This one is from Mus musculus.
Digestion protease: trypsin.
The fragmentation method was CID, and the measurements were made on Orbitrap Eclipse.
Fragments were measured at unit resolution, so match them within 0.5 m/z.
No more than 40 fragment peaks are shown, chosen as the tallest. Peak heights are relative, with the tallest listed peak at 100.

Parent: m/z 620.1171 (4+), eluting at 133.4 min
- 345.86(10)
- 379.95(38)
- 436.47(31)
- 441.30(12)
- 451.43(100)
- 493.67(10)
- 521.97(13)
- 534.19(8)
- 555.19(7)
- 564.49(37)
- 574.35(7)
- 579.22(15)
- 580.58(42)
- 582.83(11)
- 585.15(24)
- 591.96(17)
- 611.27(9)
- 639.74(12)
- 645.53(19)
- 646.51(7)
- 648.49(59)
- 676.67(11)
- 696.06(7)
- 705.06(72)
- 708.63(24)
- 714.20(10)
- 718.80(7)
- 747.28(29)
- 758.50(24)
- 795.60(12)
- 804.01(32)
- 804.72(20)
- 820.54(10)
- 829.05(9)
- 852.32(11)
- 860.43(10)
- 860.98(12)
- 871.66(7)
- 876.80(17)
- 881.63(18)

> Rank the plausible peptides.
[TMTpro]-VQLLLNGGDVLETLQEK[TMTpro]
Assignment confidence: 99%
Competing matches: none found

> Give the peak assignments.
y_1	451.43
b_11-H2O 2+	705.06
b_10-H2O 2+	648.49
y_2	580.58
b_4 2+	379.95
y_12 2+	804.01
y_11 2+	747.28
y_3	708.63
b_4	758.50
b_3	645.53
b_14-H2O 2+	876.80
b_11 2+	714.20
y_13 2+	860.43
b_13 2+	829.05
y_10 2+	718.80
b_3 isotope	646.51
b_5	871.66

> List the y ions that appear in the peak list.
y1, y2, y3, y10, y11, y12 and y13.